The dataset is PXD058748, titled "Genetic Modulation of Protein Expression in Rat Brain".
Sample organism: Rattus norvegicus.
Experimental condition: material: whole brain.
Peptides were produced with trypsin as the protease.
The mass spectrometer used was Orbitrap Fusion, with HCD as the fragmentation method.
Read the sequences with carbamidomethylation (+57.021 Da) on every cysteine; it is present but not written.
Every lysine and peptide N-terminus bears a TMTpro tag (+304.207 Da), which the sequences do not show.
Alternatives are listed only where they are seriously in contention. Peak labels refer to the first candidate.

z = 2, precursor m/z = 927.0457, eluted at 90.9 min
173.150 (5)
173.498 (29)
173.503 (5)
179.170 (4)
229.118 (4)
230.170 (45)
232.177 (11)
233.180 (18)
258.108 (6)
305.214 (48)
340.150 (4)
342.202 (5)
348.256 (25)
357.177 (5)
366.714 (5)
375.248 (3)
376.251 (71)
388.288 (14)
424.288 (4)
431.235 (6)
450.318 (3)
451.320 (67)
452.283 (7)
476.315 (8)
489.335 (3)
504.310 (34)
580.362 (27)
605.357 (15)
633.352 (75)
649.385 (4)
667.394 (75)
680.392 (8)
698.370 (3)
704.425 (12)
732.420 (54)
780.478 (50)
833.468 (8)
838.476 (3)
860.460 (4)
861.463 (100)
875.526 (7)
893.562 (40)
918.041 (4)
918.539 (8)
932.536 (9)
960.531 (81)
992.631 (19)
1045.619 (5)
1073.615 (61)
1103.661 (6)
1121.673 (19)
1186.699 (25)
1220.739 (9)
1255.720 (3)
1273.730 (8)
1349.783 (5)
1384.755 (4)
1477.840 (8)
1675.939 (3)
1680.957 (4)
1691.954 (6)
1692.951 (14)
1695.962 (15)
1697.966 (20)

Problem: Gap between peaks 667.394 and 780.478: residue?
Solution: A residue mass of 113.084, that of leucine or isoleucine (L/I), matches the observed gap of 113.084.

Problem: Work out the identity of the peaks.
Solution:
- int(EV), 229.12
- int(QE), 258.11
- tag ion, 305.21
- int(EVL), 342.20
- a1, 348.26
- int(QEV), 357.18
- b1, 376.25
- y1, 451.32
- a2, 476.32
- b2, 504.31
- y2, 580.36
- a3, 605.36
- b3, 633.35
- y3-H2O, 649.39
- y3, 667.39
- a4, 704.43
- b4, 732.42
- y4, 780.48
- a5, 833.47
- b5, 861.46
- y5, 893.56
- parent-H2O²⁺, 918.04
- parent-NH3²⁺, 918.54
- a6, 932.54
- b6, 960.53
- y6, 992.63
- a7, 1045.62
- b7, 1073.62
- y7-H2O, 1103.66
- y7, 1121.67
- b8, 1186.70
- y8, 1220.74
- b9-H2O, 1255.72
- b9, 1273.73
- y9, 1349.78
- b10-H2O, 1384.76
- y10, 1477.84

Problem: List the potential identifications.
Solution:
#1 AQEVEVLLSEK (prob. 99%)

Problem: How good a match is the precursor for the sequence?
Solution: m/z (calc) = 927.0474; error = -1.8 ppm.